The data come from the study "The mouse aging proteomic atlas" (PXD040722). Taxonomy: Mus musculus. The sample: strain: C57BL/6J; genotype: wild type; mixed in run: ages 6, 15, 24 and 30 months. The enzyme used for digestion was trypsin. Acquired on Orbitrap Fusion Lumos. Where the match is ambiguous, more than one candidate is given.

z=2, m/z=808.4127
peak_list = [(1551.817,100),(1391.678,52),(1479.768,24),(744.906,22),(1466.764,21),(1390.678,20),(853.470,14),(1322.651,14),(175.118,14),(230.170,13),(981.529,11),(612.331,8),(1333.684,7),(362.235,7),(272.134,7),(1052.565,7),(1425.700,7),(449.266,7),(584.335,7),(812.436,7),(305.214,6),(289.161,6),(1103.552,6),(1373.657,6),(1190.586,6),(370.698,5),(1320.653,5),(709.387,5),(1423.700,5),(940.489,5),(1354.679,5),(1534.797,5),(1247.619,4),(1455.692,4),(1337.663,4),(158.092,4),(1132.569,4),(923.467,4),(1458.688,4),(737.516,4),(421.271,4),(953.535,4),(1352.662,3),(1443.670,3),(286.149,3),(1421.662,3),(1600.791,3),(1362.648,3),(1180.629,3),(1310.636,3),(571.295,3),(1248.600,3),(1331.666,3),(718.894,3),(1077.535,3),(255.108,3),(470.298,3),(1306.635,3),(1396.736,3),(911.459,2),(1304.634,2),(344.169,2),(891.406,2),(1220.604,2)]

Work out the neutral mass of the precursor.
From (m/z − 1.00728) × 2 we get 1614.811 Da.

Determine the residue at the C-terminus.
R (arginine).

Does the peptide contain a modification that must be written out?
Yes, this peptide has a TMTpro tag on the N-terminus and oxidation on M9.

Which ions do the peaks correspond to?
158.092 y1-NH3
175.118 y1
272.134 y2-NH3
289.161 y2
305.214 whole tag
362.235 b1
421.271 a2
449.266 b2
571.295 y5-CH4SO
584.335 a3
612.331 b3
812.436 y7-CH4SO
853.470 b5
940.489 y8-CH4SO
953.535 a6
981.529 b6
1052.565 b7
1103.552 y9-CH4SO
1180.629 b8
1190.586 y10-CH4SO
1310.636 b9-NH3
1423.700 b10-H2O

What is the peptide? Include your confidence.
[+304.2071]-GSYQLQAQM[+15.9949]NR
Confidence in the match: high
Runners-up: none

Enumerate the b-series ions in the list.
b1, b2, b3, b5, b6, b7 and b8.

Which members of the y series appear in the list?
y1 and y2.

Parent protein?
WD repeat-containing protein 13 (Wdr13, Q91V09), residues 115 to 125.